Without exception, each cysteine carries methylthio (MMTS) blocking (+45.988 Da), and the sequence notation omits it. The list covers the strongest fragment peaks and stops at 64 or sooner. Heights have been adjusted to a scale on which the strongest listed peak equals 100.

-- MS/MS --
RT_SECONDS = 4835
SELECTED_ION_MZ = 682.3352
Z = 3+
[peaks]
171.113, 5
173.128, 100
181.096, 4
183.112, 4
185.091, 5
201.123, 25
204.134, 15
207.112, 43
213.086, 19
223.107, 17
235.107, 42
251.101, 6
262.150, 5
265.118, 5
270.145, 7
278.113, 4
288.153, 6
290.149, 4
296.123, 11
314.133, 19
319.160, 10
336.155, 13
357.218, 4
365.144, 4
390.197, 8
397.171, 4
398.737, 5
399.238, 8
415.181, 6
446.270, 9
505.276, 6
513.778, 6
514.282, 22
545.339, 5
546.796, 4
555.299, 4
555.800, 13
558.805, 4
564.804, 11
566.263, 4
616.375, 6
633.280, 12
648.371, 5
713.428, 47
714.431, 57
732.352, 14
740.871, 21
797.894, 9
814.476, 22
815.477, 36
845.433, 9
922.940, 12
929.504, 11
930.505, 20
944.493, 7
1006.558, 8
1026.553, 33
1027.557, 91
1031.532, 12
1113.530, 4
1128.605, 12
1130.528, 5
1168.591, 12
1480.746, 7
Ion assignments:
* 204.134 = y2 +GK
* 319.160 = y3 +N(+0.98)
* 390.197 = y4 +A
* 633.280 = y6 +NE
* 732.352 = y7 +V
* 845.433 = y8 +L
* 944.493 = y9 +V
* 1031.532 = y10 +S
* 1168.591 = y11 +H
* 1480.746 = y14 +PSQ
* 740.871 = y14^2+
* 797.894 = y15^2+ +N
* 922.940 = y17^2+ +SY
* 201.123 = b2 +SI
* 288.153 = b3 +S
* 183.112 = b2-18
* 270.145 = b3-18
* 173.128 = a2
* 365.144 = internal SYN
Leading candidate: SISYNPSQHSVLVNEAN(+0.98)GK - 0.99
Modified residues: deamidation on N17
Elemental formula: C87H137N25O32
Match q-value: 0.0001
Source protein: Coatomer subunit alpha (COP1, P53622)
Observed mass: 2043.984 Da

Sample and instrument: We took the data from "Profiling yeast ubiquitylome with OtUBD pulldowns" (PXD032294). The sample was obtained from Saccharomyces cerevisiae. Conditions of this sample: material: whole cell lysate, affinity pulldown eluate; medium: YPD; time: mid-exponential phase. Proteolysis: trypsin. The instrument in this experiment was Q Exactive.